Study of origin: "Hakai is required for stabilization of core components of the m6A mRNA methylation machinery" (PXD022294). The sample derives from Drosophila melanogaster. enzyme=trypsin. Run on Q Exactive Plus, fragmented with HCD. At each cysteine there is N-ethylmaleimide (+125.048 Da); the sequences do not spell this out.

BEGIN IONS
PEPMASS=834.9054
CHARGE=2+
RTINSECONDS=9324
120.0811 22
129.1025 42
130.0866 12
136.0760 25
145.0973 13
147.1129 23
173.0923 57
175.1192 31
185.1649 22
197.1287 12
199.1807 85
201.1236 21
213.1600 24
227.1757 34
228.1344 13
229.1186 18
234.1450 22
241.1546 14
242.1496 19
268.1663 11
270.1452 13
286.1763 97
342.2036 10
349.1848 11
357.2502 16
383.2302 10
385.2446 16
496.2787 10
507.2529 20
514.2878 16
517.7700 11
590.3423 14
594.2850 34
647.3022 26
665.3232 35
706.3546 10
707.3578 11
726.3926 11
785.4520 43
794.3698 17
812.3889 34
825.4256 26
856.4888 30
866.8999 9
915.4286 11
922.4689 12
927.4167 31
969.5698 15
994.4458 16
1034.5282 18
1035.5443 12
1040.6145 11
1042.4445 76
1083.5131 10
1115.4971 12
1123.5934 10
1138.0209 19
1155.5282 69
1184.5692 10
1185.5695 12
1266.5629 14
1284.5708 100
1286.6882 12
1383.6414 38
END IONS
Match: TALVELDDFASGTSSR (0.99)
Mods: none; Chemical formula: C70H113N19O28; Calculated mass: 1667.8002 Da; Precursor mass error: -2.4 ppm; Matched intensity: 54%; Backbone bonds with an ion: 12 of 15; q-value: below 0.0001; From protein: Glycerol-3-phosphate dehydrogenase (Gpo1, Q7K569); Protein's organism: Drosophila melanogaster; Observed mass: 1667.796 Da
Peaks accounted for: 1284.5708 (y(12)), 286.1763 (b(3)), 1042.4445 (y(10)), 1155.5282 (y(11)), 173.0923 (b(2)), 1383.6414 (y(13)), 665.3232 (y(7)), 812.3889 (y(8)), 594.2850 (y(6)), 175.1192 (y(1)), 927.4167 (y(9)), 213.1600 (internal LV), 120.0811 (immonium F), 185.1649 (internal LV-28), 201.1236 (internal VE-28), 507.2529 (y(5)), 229.1186 (internal VE), 357.2502 (a(4)), 385.2446 (b(4)), 514.2878 (b(5)), 1266.5629 (y(12)-18), 145.0973 (a(2)), 349.1848 (y(3)), 268.1663 (b(3)-18), 342.2036 (internal LVE), 496.2787 (b(5)-18)